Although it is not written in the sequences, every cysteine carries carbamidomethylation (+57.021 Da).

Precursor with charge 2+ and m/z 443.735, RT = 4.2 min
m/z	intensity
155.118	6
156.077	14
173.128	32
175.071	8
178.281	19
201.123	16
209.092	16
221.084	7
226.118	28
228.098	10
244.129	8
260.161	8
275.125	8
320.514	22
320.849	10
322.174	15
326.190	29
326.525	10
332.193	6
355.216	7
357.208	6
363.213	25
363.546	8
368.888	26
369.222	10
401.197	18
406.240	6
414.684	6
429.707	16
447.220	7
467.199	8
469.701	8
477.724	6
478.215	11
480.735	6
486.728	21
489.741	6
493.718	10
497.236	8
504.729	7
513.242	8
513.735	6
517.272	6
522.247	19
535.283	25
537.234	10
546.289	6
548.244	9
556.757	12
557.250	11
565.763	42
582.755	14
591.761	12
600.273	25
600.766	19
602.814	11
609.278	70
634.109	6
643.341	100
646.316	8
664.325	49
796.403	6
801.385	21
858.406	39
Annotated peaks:
ion	m/z
y3	332.193
y4	447.220
y5	546.289
y6	643.341
y6^2	322.174
b2	244.129
y2-NH3	201.123
b2-H2O	226.118
Call: DKPVDNAK
Probability correct: 90%
Modified residues: none; Elemental formula: C37H63N11O14; Share of listed intensity explained: 18%; Backbone bonds with an ion: 4 of 7; Species: Homo sapiens; Precursor neutral mass: 885.455 Da; Stretches of unproven order: D1-K2, N6-K8

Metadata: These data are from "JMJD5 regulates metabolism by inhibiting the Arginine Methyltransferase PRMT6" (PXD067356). Organisms in this study: Homo sapiens and Mus musculus. Enzyme: trypsin. MS/MS on Orbitrap Fusion Lumos, fragmentation by HCD.